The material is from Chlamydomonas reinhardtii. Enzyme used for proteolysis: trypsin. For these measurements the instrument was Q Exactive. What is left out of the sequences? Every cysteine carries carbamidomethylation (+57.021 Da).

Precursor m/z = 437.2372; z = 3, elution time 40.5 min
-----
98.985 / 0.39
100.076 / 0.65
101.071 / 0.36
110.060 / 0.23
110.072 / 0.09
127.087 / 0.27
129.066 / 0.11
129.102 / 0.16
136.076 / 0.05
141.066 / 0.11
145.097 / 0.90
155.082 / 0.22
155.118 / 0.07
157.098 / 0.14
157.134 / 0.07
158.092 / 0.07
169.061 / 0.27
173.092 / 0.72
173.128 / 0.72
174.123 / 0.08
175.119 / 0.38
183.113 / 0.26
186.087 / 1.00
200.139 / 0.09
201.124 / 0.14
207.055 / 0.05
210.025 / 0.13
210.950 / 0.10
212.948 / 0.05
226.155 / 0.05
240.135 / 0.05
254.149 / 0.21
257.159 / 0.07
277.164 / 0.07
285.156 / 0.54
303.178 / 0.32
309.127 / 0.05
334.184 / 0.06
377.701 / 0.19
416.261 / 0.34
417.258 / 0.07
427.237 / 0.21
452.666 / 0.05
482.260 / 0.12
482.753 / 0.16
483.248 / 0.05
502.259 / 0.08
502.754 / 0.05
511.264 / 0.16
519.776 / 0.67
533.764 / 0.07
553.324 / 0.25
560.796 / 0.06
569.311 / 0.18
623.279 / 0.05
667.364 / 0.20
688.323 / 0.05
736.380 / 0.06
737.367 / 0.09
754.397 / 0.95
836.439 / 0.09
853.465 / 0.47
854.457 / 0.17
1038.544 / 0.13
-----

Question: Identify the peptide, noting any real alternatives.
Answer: ATVGQVSNHLQR (0.99)

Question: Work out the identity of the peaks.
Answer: 175.119 [y1 +R], 303.178 [y2 +Q], 416.261 [y3 +L], 553.324 [y4 +H], 277.164 [y4(2+)], 667.364 [y5 +N], 334.184 [y5(2+)], 754.397 [y6 +S], 377.701 [y6(2+)], 853.465 [y7 +V], 427.237 [y7(2+)], 1038.544 [y9 +GQ], 519.776 [y9(2+)], 569.311 [y10(2+) +V], 173.092 [b2 +AT], 158.092 [y1-NH3], 736.380 [y6-H2O], 737.367 [y6-NH3], 836.439 [y7-NH3], 482.260 [y8-H2O(2+)], 482.753 [y8-NH3(2+)], 511.264 [y9-NH3(2+)], 560.796 [y10-NH3(2+)], 155.082 [b2-H2O], 254.149 [b3-H2O], 145.097 [a2], 129.102 [VG-CO internal], 157.098 [VG internal], 173.128 [TV-CO internal], 183.113 [TV-H2O internal], 186.087 [GQ internal], 201.124 [TV internal], 285.156 [VGQ internal], 101.071 [Imm-Q], 110.072 [Imm-H]

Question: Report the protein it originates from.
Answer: Uncharacterized protein (CHLRE_07g348850v5, A0A2K3DL58), residues 268 to 279.

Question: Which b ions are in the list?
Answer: b2.